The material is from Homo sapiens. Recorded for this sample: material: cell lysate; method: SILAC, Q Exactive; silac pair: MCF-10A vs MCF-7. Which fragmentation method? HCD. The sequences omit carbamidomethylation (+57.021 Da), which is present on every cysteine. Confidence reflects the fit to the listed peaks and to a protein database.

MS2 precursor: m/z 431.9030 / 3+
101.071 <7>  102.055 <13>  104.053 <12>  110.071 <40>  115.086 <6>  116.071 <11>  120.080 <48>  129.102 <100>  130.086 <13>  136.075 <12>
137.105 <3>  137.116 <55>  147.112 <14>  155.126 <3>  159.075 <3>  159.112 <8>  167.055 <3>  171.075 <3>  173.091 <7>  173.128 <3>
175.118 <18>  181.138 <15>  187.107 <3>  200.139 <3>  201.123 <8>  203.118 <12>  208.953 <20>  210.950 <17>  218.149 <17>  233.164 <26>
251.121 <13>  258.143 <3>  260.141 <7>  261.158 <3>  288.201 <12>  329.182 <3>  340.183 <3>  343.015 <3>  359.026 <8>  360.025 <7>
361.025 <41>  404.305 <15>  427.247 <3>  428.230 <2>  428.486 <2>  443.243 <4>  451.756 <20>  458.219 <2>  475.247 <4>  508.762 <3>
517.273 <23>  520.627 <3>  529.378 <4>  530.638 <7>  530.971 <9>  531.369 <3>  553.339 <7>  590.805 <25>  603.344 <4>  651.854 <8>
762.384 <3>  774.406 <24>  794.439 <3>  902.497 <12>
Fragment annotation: 129.10 y1-H2O; 120.08 F immonium; 233.16 a2; 590.81 y10^2; 774.41 y7; 517.27 y9^2; 451.76 y8^2; 218.15 y2; 147.11 y1; 130.09 y1-NH3; 102.06 E immonium; 104.05 M immonium; 902.50 y8; 201.12 y2-NH3; 101.07 Q immonium; 443.24 y8-NH3^2; 603.34 y5; 475.25 y4; 261.16 b2; 200.14 y2-H2O; 508.76 y9-NH3^2; 329.18 y3-H2O; 458.22 y4-NH3
Candidates, best first:
#1 LFMKGNKQEAK - near certain
Precursor error: -3.0 ppm
Bonds covered: 8 of 10
Protein's organism: Homo sapiens
Stretches of unproven order: G5-N6, Q8-E9